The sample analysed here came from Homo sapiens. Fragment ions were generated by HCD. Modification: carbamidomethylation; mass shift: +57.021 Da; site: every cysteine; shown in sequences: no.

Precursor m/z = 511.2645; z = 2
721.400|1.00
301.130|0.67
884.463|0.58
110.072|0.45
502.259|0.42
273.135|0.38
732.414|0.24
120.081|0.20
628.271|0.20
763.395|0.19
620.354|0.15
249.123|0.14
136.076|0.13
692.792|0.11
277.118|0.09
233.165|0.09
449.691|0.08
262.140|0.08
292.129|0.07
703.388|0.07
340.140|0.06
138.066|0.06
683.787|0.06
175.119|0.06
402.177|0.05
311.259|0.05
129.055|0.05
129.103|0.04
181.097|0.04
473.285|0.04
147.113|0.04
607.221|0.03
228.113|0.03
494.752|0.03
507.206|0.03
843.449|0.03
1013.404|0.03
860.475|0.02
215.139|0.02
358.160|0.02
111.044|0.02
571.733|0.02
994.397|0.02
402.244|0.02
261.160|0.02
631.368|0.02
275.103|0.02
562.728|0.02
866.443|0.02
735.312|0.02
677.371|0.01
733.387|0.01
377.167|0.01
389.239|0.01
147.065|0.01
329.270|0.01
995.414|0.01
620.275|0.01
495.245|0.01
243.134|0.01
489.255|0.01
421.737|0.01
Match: HYTFALNR 0.99
Modified residues: none; Mass error: +0.3 ppm; Share of listed intensity explained: 68%; Bond coverage: 6 of 7; Source protein: Mitogen-activated protein kinase kinase kinase 6 (MAP3K6, O95382); Protein positions: 317-324; Organism: Homo sapiens; Residues the ladder does not order: L6-N7
Labelled peaks:
immonium H	110.072
immonium F	120.081
immonium Y	136.076
y(1)	175.119
int. TF	249.123
a(2)	273.135
b(2)	301.130
b(3)	402.177
y(3)	402.244
y(4)	473.285
p-H2O 2+	502.259
b(5)	620.275
y(5)	620.354
y(6)-H2O	703.388
y(6)	721.400
y(7)-H2O	866.443
y(7)	884.463